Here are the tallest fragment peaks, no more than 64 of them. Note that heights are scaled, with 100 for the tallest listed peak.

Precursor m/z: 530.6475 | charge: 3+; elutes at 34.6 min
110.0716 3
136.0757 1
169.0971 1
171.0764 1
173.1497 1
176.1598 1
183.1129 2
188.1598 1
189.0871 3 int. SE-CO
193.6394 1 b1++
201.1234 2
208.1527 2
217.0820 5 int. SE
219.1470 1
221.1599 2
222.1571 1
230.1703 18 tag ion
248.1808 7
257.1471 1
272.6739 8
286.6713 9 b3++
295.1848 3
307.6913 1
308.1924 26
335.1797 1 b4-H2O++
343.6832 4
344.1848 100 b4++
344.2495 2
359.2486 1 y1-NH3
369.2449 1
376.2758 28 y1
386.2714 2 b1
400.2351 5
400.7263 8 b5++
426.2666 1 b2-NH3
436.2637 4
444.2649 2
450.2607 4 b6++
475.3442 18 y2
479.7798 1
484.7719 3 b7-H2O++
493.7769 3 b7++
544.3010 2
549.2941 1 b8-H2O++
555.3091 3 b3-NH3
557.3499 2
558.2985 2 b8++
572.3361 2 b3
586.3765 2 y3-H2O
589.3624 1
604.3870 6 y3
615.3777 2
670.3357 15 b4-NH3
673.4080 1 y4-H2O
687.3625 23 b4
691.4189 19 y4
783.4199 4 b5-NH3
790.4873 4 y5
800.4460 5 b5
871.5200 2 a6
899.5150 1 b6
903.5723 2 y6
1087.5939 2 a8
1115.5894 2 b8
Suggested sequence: (+229.16)-RGEDIVSEVK(+229.16)
P(correct): 99%
Calculated mass: 1588.9190 Da
Precursor mass error: +1.0 ppm
Matched intensity: 76%
Taxon: Plasmodium falciparum
Observed mass: 1588.921 Da

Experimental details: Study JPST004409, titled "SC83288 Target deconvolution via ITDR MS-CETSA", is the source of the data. This sample is of Plasmodium falciparum origin. Sample details: run type: fraction series; material: live cells; treatment: SC83288 dose series and vehicle (DMSO); thermal challenge temperature: 37 °C; TMT channels: 10-point SC83288 concentration range and DMSO; fraction: 8. The enzyme used for digestion was trypsin. Precursors were fragmented using HCD; instrument: Q Exactive.